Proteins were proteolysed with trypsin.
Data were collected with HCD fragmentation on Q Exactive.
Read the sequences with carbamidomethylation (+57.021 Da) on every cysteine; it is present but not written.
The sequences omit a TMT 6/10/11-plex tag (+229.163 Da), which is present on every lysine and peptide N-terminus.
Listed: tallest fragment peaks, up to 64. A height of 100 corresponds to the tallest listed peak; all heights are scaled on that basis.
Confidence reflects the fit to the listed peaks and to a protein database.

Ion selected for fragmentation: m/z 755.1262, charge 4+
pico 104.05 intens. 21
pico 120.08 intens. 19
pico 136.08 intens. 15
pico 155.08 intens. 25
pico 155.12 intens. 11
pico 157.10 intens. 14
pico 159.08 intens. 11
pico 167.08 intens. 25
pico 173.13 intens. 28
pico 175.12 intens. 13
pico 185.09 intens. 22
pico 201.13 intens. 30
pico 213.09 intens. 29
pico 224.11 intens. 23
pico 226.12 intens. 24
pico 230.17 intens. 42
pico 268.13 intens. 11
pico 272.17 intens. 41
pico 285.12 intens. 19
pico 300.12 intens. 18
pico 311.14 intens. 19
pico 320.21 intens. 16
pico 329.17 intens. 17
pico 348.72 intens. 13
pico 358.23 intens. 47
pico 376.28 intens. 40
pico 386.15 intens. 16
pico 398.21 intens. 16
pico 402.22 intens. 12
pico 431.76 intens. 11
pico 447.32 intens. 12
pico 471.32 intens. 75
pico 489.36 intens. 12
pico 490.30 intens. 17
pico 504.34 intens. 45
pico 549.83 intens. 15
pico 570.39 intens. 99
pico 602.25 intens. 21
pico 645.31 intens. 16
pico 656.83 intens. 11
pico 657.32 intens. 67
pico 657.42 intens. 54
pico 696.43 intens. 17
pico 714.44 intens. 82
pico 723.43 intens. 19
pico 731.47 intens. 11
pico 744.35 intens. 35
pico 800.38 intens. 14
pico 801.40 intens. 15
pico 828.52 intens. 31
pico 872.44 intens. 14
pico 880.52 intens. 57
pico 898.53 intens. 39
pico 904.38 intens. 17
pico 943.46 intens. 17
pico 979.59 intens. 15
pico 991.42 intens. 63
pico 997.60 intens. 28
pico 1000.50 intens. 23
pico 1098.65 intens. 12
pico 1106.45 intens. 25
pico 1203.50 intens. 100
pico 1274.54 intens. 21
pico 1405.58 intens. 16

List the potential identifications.
QIVSGPSVTGGSITVMAPDSCSPCQPR
Estimated confidence: 90%
Lower-ranked matches: none close

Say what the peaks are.
104.05 = imm(M); 155.08 = internal GP; 157.10 = internal PS-CO; 159.08 = internal TG; 167.08 = internal PS-H2O; 173.13 = internal VT-CO; 175.12 = y1; 185.09 = internal PS; 201.13 = internal VT; 213.09 = internal PD; 226.12 = internal QP; 230.17 = intact tag; 272.17 = y2; 300.12 = internal PDS; 329.17 = y5++; 358.23 = b1; 386.15 = internal PCQ; 471.32 = b2; 570.39 = b3; 602.25 = y10++; 657.32 = y5; 657.42 = b4; 696.43 = b5-H2O; 714.44 = b5; 744.35 = y6; 880.52 = b7-H2O; 898.53 = b7; 904.38 = y7; 979.59 = b8-H2O; 991.42 = y8; 997.60 = b8; 1098.65 = b9; 1106.45 = y9; 1203.50 = y10; 1274.54 = y11; 1405.58 = y12